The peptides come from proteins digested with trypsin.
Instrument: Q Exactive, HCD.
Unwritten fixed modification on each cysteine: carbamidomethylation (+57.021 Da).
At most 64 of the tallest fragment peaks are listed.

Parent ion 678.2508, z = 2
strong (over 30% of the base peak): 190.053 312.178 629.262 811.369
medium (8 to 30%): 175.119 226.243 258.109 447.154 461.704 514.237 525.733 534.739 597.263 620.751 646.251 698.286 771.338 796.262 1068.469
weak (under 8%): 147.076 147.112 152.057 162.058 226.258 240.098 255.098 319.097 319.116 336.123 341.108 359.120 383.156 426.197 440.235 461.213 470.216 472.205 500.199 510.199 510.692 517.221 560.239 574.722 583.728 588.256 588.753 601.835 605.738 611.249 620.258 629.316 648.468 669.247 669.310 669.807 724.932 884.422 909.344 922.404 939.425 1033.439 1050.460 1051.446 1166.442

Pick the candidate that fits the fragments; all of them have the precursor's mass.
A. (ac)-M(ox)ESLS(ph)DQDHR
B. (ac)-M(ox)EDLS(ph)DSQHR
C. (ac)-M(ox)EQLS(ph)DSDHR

Answer: C
b and y ions matched: 6 for A, 7 for B and 12 for C.

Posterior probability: 98%
Assignments: 162.06 [a1]; 175.12 [y1]; 190.05 [b1]; 240.10 [int(EQ-H2O)]; 255.10 [b2-CH4SO]; 258.11 [int(EQ)]; 312.18 [y2]; 319.10 [b2]; 383.16 [b3-CH4SO]; 447.15 [b3]; 470.22 [y8-H3PO4 2+]; 510.20 [y8-H2O 2+]; 510.69 [y8-NH3 2+]; 514.24 [y4]; 534.74 [y9-H3PO4 2+]; 560.24 [b4]; 574.72 [y9-H2O 2+]; 583.73 [y9 2+]; 611.25 [y5-H2O]; 629.26 [y5]; 646.25 [parent-CH4SO 2+]; 669.25 [parent-H2O 2+]; 698.29 [y6-H3PO4]; 796.26 [y6]; 811.37 [y7-H3PO4]; 909.34 [y7]; 939.43 [y8-H3PO4]; 1068.47 [y9-H3PO4]; 1166.44 [y9]